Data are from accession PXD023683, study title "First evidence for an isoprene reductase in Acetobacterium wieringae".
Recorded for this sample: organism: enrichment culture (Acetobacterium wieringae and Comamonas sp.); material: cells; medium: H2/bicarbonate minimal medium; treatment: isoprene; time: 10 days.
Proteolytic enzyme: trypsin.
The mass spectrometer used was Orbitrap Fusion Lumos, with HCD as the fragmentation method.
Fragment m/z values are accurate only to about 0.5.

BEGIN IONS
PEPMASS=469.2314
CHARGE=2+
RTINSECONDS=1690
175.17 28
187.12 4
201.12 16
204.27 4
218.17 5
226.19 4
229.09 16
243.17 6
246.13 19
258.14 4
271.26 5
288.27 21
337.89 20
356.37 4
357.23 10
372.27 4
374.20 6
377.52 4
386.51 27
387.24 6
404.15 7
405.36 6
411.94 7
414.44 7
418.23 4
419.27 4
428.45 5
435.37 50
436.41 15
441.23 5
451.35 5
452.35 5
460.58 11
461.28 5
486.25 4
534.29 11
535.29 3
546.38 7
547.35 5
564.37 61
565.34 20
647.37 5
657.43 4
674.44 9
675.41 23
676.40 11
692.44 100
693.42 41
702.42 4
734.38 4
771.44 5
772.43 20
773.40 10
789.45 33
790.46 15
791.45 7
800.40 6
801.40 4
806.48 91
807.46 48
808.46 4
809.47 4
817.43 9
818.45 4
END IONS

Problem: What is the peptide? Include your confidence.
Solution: MNQEFIR 99%

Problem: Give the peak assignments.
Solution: 175.17 y_1; 218.17 a_2; 229.09 b_2-NH3; 246.13 b_2; 271.26 y_2-NH3; 288.27 y_2; 337.89 y_5-H2O++; 357.23 b_3-NH3; 374.20 b_3; 435.37 y_3; 436.41 y_3 iso1; 460.58 precursor-H2O++; 486.25 b_4-NH3; 546.38 y_4-H2O; 564.37 y_4; 565.34 y_4 iso1; 674.44 y_5-H2O; 675.41 y_5-NH3; 676.40 y_5-NH3 iso1; 692.44 y_5; 693.42 y_5 iso1; 789.45 y_6-NH3; 790.46 y_6-NH3 iso1; 806.48 y_6; 807.46 y_6 iso1

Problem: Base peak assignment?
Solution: Ion y_5 is the peak at m/z 692.44: the last 5 residues (QEFIR), charge 1+.

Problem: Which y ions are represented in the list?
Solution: y1, y2, y3, y4, y5 and y6.

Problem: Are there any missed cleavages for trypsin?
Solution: Missed cleavages: none.